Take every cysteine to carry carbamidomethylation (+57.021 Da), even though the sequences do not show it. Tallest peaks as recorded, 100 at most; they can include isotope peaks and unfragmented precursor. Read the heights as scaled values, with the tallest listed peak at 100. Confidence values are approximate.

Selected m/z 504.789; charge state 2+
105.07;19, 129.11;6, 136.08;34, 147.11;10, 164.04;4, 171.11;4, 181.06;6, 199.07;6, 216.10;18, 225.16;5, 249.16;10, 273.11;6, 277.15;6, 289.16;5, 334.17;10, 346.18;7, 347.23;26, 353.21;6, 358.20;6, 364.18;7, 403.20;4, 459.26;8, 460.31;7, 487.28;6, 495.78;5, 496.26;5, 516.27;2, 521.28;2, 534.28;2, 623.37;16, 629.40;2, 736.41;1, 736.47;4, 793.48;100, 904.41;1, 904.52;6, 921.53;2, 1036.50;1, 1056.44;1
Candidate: SQGLYISLK (near certain, 99%)
Modified residues: none
Elemental formula: C46H77N11O14
Calculated mass: 1007.5651 Da
Neutral mass: 1007.563 Da
Fragment assignments: 136.08 immonium Y, 147.11 y1, 171.11 internal GL, 199.07 b2-NH3, 216.10 b2, 273.11 b3, 277.15 internal LY, 334.17 internal GLY, 346.18 internal YIS-H2O, 347.23 y3, 364.18 internal YIS, 460.31 y4, 495.78 precursor-H2O^2, 623.37 y5, 736.47 y6, 793.48 y7, 904.52 y8-NH3, 921.53 y8

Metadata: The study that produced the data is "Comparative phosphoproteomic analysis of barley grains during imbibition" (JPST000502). Sample conditions: organism: Hordeum vulgare; strain: Golden Promise; material: embryo; extract: phosphopeptide enrichment (HAMMOC, titania). The digestion used trypsin. The measurements were made on TripleTOF 5600.